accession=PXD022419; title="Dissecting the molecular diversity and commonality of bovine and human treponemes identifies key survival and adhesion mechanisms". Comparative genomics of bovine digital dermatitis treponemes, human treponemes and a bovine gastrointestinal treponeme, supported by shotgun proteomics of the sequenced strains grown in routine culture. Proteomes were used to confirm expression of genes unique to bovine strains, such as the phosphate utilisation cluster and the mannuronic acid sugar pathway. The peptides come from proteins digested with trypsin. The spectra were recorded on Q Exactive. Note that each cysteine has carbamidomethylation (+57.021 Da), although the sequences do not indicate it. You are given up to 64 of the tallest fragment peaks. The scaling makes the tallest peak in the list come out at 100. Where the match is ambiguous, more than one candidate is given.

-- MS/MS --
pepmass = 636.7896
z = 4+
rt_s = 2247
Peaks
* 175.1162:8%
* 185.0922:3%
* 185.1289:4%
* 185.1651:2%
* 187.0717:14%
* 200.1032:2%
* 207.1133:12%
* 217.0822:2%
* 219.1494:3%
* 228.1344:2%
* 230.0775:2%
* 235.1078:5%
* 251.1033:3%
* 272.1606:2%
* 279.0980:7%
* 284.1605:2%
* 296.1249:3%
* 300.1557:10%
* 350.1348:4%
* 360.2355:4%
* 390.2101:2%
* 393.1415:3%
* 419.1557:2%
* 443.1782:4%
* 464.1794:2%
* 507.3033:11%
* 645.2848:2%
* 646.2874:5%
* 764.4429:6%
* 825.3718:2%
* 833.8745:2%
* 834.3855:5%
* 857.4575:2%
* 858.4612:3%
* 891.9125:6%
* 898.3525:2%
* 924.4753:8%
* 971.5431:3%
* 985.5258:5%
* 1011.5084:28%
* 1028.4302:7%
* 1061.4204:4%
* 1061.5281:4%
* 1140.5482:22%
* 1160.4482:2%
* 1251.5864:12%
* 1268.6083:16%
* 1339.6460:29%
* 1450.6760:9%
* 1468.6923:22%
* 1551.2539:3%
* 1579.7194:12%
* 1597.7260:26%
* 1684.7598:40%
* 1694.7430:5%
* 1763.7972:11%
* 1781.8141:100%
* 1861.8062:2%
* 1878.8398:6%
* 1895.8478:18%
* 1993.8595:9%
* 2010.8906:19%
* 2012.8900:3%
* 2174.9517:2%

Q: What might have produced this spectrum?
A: GEIAYDNPSEEAQESCKEFGKR
Posterior probability: 99%

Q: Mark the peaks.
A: internal-PS = 185.0922 | internal-IA = 185.1289 | b2 = 187.0717 | internal-AQ = 200.1032 | internal-AY-CO = 207.1133 | internal-SE = 217.0822 | internal-DN = 230.0775 | internal-AY = 235.1078 | internal-YD-CO = 251.1033 | a3 = 272.1606 | internal-YD = 279.0980 | b3 = 300.1557 | internal-AYD = 350.1348 | y3 = 360.2355 | internal-YDN = 393.1415 | internal-PSEE = 443.1782 | internal-AYDN = 464.1794 | y4 = 507.3033 | y6 = 764.4429 | y14-H2O++ = 833.8745 | y7 = 924.4753 | y8 = 1011.5084 | y9 = 1140.5482 | y10-NH3 = 1251.5864 | y10 = 1268.6083 | y11 = 1339.6460 | y12-H2O = 1450.6760 | y12 = 1468.6923 | y13-H2O = 1579.7194 | y13 = 1597.7260 | y14 = 1684.7598 | y15-H2O = 1763.7972 | y15 = 1781.8141 | y16-NH3 = 1878.8398 | y16 = 1895.8478 | y17-NH3 = 1993.8595 | y17 = 2010.8906

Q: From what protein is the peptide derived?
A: Flavodoxin (fldA, A0A0B7GTZ1, Treponema phagedenis), residues 122 to 143.

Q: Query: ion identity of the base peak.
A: The ion y15 gives the peak at m/z 1781.8141; it corresponds to the last 15 residues (PSEEAQESCKEFGKR), charge 1+.